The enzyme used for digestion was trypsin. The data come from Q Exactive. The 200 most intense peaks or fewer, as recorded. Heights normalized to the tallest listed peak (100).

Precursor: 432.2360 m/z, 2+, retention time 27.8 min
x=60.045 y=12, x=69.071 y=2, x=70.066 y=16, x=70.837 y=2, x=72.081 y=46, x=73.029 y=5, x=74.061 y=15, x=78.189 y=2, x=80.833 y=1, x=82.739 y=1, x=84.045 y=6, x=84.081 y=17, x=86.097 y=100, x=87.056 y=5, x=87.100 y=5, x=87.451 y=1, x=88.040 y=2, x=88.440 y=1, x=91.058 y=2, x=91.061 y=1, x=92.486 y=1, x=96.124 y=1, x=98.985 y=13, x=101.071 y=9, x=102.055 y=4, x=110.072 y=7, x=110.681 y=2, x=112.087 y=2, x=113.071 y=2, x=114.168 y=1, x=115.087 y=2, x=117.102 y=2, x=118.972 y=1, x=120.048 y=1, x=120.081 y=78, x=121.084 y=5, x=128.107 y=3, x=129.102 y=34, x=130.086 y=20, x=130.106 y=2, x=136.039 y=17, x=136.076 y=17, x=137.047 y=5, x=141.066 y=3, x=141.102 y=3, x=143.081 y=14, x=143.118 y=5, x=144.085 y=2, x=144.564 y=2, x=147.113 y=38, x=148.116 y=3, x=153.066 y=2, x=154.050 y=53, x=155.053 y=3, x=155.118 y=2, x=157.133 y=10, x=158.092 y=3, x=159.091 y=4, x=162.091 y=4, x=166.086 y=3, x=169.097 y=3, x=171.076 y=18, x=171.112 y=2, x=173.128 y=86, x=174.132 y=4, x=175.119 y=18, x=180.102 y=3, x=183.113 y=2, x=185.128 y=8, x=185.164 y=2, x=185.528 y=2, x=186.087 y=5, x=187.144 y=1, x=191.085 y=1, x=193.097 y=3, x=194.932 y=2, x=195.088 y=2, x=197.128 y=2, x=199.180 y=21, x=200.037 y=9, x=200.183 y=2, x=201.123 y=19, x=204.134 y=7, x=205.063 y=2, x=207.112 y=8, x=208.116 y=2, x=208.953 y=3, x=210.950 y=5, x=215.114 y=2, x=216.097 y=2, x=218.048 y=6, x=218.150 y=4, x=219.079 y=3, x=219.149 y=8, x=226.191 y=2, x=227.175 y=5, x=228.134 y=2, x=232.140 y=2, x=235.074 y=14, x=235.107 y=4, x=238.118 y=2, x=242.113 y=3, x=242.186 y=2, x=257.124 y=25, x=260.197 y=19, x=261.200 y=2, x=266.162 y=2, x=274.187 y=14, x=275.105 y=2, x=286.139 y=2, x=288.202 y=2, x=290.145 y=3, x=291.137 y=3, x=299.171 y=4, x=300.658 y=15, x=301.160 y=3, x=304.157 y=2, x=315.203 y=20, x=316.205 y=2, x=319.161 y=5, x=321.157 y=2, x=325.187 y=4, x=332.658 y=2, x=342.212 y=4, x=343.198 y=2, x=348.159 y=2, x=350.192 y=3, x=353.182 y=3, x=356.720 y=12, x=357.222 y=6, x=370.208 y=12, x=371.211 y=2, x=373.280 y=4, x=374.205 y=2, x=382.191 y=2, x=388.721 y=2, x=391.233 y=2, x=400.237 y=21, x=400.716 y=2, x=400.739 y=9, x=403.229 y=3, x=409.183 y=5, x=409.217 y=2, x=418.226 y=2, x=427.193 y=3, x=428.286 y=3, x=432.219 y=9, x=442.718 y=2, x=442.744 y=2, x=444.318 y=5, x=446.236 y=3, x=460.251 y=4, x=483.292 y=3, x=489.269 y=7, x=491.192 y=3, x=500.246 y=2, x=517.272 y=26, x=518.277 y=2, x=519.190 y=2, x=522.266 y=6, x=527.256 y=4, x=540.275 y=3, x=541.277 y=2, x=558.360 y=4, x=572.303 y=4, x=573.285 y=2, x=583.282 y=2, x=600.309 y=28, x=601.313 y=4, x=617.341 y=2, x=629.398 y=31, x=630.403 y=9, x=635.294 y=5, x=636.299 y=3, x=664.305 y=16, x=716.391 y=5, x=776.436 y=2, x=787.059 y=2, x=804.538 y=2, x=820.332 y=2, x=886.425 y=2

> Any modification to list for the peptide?
Yes, it bears oxidation on M2.

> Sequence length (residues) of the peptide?
The peptide is 8 residues long.

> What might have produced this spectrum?
SM(ox)ANALLK
Certainty: 0.99

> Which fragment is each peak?
147.113: y1, 260.197: y2, 373.280: y3, 444.318: y4, 558.360: y5, 629.398: y6, 315.203: y6++, 776.436: y7, 388.721: y7++, 235.074: b2, 491.192: b5, 129.102: y1-H2O, 130.086: y1-NH3, 242.186: y2-H2O, 356.720: y7-CH4SO++, 171.076: b2-CH4SO, 242.113: b3-CH4SO, 427.193: b5-CH4SO, 540.275: b6-CH4SO, 60.045: a1, 400.237: parent-CH4SO++, 257.124: internal ANA, 299.171: internal NAL, 370.208: internal ANAL, 84.081: immonium K-NH3, 86.097: immonium L/I, 87.056: immonium N, 87.100: immonium L/I iso1, 130.106: y1-H2O iso1, 148.116: y1 iso1, 261.200: y2 iso1, 357.222: y7-CH4SO++ iso1, 371.211: internal ANAL iso1, 400.739: parent-CH4SO++ iso1, 541.277: b6-CH4SO iso1, 630.403: y6 iso1
Likely interfering peptide: TVM(ox)GGLDR, 2+, precursor 432.72. Ions: 175.119: y1, 201.123: b2, 290.145: y2, 348.159: b3, 403.229: y3, 460.251: y4, 517.272: y5, 664.305: y6